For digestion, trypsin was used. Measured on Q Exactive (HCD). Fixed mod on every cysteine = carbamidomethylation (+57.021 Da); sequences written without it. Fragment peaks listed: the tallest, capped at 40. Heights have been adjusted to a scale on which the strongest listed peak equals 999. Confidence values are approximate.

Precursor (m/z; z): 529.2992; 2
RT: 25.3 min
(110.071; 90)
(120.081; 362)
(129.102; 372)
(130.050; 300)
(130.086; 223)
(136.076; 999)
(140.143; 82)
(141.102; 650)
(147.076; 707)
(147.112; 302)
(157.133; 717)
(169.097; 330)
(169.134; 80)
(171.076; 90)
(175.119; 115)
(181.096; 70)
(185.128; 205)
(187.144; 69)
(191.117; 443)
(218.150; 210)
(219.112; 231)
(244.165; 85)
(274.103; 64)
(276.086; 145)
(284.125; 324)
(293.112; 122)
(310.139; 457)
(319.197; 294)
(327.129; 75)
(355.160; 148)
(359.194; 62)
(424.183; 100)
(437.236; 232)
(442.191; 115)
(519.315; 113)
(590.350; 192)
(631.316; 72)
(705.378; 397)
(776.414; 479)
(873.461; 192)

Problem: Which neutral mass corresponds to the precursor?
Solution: The value is 1056.584 Da, the product of (m/z − 1.00728) and 2.

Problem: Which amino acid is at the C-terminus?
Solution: Lysine, written K.

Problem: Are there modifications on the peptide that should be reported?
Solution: No, none to report.

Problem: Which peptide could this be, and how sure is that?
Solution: {"ALPADASITAK": "99%"}

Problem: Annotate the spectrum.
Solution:
157.133 → a2+
776.414 → y8+
705.378 → y7+
129.102 → y1-H2O+
284.125 → int PAD
147.112 → y1+
319.197 → y3+
437.236 → y9++
130.086 → y1-NH3+
218.150 → y2+
185.128 → b2+
873.461 → y9+
590.350 → y6+
355.160 → int PADA
442.191 → int PADAS
519.315 → y5+
274.103 → int DAS

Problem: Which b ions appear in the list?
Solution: b2.